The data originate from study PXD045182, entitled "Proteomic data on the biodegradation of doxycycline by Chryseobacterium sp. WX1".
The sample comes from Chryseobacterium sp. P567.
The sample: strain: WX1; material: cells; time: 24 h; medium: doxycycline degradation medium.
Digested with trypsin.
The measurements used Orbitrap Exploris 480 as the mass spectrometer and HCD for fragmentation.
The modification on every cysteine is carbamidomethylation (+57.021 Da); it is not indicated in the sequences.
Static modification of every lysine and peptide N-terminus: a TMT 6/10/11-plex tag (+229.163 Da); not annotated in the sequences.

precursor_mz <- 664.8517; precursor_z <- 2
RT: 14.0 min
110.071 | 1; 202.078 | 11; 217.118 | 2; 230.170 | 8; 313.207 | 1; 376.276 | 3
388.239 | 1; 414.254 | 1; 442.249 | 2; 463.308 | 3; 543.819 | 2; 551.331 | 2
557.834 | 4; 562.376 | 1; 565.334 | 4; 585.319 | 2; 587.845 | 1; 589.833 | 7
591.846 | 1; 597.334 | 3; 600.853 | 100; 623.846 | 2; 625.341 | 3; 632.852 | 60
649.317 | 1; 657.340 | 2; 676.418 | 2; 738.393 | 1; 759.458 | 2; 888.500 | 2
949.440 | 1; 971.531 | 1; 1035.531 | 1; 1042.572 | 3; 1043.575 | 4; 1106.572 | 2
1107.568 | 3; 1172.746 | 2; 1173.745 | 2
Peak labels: tag ion at 230.17, y1 at 376.28, b2-CH4SO at 442.25, y2 at 463.31, y3 at 562.38, precursor-CH4SO^2+ at 632.85, y4 at 676.42, y5-CH4SO at 759.46, y6-CH4SO at 888.50
Putative IDs:
1. M[+15.9949]EM[+15.9949]NVSK (confidence 90%)
PTMs: oxidation on M1 and oxidation on M3 | Molecular formula: C49[13C]8H99N11[15N]2O18S2 | Calculated mass: 1327.6882 Da | Precursor mass error: +0.5 ppm | Share of listed intensity explained: 32% | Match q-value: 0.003 | Order not fixed by the main ion series: M1-M3